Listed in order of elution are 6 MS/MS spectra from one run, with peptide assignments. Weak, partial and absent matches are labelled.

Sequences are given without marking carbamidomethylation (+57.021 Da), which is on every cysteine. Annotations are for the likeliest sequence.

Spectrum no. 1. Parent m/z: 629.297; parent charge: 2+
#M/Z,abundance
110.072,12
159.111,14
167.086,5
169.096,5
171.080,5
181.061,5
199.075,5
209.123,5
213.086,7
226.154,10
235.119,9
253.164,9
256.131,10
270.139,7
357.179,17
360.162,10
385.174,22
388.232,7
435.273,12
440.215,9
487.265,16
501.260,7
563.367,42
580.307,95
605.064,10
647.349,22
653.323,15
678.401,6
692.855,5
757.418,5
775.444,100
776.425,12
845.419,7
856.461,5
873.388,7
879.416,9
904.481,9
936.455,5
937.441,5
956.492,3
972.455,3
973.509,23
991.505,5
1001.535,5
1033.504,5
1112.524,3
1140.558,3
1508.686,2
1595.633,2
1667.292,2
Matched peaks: {"563.367": "y4", "678.401": "y5 +D", "775.444": "y6 +P", "388.232": "y6²⁺", "904.481": "y7 +E", "991.505": "y8 +S", "973.509": "y8-H2O", "487.265": "y8-H2O²⁺", "169.096": "b2-H3PO4", "256.131": "b3-H3PO4", "385.174": "b4-H3PO4", "580.307": "precursor-H3PO4²⁺", "213.086": "PD internal"}
Candidate peptides:
* S(+79.97)VSEPDFIRK [60%]
* SVS(+79.97)EPDFIRK [40%]

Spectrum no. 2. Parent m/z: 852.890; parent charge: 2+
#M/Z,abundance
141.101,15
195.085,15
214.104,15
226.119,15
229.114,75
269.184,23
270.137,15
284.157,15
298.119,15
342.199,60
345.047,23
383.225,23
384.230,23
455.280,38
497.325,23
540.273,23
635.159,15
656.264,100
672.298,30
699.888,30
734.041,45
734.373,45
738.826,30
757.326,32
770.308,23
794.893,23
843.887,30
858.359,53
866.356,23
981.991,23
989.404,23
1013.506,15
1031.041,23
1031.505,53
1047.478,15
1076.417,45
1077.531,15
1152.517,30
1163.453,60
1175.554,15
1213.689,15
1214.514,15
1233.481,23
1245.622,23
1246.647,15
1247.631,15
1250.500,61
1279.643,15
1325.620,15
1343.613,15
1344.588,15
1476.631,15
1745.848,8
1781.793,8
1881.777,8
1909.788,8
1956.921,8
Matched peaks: {"656.264": "y6", "757.326": "y7 +T", "858.359": "y8 +T", "989.404": "y9 +M", "1076.417": "y10 +S", "1163.453": "y11 +S", "1250.500": "y12 +S", "1476.631": "y14 +LL", "738.826": "y14²⁺", "229.114": "b2 +VE", "342.199": "b3 +L", "455.280": "b4 +L", "1247.631": "b12", "1152.517": "y12-H3PO4", "1233.481": "y12-NH3", "1031.505": "b10-H2O", "843.887": "precursor-H2O²⁺"}
Candidate peptides:
* VELLSSSMTTPTSS(+79.97)GK [55%]
* VELLSSSMTTPTS(+79.97)SGK [30%]
* VELLSSSMTTPT(+79.97)SSGK [15%]

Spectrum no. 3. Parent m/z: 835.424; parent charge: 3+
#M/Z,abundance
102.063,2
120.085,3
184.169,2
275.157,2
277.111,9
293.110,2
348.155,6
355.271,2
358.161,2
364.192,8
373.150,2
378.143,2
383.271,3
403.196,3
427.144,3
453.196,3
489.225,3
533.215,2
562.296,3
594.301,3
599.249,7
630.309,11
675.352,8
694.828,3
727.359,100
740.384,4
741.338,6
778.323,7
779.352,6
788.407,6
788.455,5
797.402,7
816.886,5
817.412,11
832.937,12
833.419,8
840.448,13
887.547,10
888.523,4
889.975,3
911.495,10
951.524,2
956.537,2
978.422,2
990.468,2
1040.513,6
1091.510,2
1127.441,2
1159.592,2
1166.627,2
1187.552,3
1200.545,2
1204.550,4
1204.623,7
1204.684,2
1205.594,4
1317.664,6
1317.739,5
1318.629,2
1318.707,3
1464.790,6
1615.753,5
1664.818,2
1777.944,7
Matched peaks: {"630.309": "y5", "727.359": "y6 +P", "364.192": "y6²⁺", "840.448": "y7 +L", "911.495": "y8 +A", "1040.513": "y9 +E", "594.301": "y10²⁺ +F", "383.271": "b4", "788.455": "b7 +EYI", "1204.623": "b11", "1464.790": "b13 +IF", "1664.818": "b15 +EA", "1777.944": "b16 +L", "956.537": "b9-H2O", "355.271": "a4", "348.155": "FEA internal", "453.196": "PPEE internal"}
Candidate peptides:
* LIGVEYIVSDDIFEALPPEEQK [90%]
Molecular formula: C115H178N24O38
Intensity explained: 49%
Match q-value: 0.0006
Order not shown by the fragments: L1-V4, E5-I7, V8-D11, P18-K22

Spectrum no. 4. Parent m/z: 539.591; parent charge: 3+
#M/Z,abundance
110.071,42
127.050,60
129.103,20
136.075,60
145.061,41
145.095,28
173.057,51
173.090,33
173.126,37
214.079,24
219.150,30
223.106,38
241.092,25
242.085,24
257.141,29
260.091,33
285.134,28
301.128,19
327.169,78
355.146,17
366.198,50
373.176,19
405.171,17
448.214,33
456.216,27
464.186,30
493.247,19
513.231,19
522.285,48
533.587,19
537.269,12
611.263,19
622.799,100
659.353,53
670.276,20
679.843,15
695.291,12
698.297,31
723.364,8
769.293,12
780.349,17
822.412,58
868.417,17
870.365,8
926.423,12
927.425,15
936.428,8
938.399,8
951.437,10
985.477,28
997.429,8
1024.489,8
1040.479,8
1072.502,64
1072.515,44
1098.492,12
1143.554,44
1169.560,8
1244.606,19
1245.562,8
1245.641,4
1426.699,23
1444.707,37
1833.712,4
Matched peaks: {"522.285": "y4", "659.353": "y5 +H", "822.412": "y6 +Y", "985.477": "y7 +Y", "493.247": "y7²⁺", "1072.515": "y8 +S", "1143.554": "y9 +A", "1244.606": "y10 +T", "622.799": "y10²⁺", "1444.707": "y12 +SL", "173.057": "b2 +GD", "260.091": "b3 +S", "373.176": "b4 +L", "129.103": "y1-H2O", "1426.699": "y12-H2O", "456.216": "b5-H2O", "145.061": "a2", "533.587": "precursor-H2O³⁺", "257.141": "HF-CO internal", "285.134": "HF internal", "611.263": "YYHF internal", "110.071": "Imm-H", "136.075": "Imm-Y"}
Candidate peptides:
* GDSLTASYYHFVEK [99%]
Molecular formula: C74H105N17O24
Intensity explained: 49%
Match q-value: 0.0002
Order not shown by the fragments: G1-D2, F11-K14

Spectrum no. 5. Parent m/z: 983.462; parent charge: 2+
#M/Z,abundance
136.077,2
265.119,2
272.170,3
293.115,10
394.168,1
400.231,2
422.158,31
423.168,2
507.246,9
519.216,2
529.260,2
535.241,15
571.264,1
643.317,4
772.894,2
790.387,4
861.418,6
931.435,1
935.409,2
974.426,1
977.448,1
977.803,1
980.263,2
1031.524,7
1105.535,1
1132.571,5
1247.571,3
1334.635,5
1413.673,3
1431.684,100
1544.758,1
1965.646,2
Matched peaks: {"272.170": "y2 +PR", "400.231": "y3 +Q", "643.317": "y5 +NE", "790.387": "y6 +F", "861.418": "y7 +A", "1031.524": "y9 +GI", "1132.571": "y10 +T", "1334.635": "y12 +SD", "1431.684": "y13 +P", "1544.758": "y14 +I", "772.894": "y14²⁺", "293.115": "b2 +YE", "422.158": "b3 +E", "535.241": "b4 +I", "935.409": "b8", "1413.673": "y13-H2O", "974.426": "b9-H2O", "265.119": "a2", "394.168": "a3", "507.246": "a4", "136.077": "Imm-Y"}
Candidate peptides:
* YEEIPSDTGIAFNEQPR [99%]
Molecular formula: C86H128N22O31
Intensity explained: 92%
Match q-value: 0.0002
Order not shown by the fragments: Y1-E2, S6-D7, G9-I10, N13-E14, P16-R17

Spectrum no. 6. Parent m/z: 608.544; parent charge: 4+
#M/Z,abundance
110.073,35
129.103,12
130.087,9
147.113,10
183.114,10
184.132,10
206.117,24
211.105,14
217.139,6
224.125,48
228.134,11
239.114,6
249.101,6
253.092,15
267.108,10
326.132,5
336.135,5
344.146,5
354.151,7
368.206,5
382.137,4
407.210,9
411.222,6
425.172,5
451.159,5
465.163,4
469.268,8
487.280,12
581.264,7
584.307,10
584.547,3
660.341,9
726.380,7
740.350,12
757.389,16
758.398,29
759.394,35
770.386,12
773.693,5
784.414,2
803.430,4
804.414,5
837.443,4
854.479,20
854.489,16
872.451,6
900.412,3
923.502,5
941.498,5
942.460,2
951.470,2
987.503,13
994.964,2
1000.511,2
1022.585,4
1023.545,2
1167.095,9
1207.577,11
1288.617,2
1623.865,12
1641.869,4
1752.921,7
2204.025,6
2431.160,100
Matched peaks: {"147.113": "y1 +K", "487.280": "y5", "854.489": "y8 +PNR", "2204.025": "y20", "228.134": "b2 +LN", "581.264": "b5 +TDH", "129.103": "y1-H2O", "130.087": "y1-NH3", "923.502": "y9-H3PO4", "1022.585": "y10-H3PO4", "1623.865": "y16-H3PO4", "1752.921": "y17-H3PO4", "211.105": "b2-NH3", "740.350": "b14-H3PO4²⁺", "2431.160": "precursor", "368.206": "PNR internal", "382.137": "DHE internal", "110.073": "Imm-H"}
Candidate peptides:
* LNTDHEGPFGSRVS(+79.97)PNRPATAK [85%]
* other [15%]
Molecular formula: C100H160N33O36P
Intensity explained: 40%
Order not shown by the fragments: L1-N2, T3-H5, E6-S14, P15-R17, P18-A21

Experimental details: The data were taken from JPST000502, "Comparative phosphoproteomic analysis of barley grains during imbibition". Sample details: organism: Hordeum vulgare; strain: Golden Promise; material: embryo; extract: phosphopeptide enrichment (HAMMOC, titania). Enzyme: trypsin. Note that the instrument was TripleTOF 5600.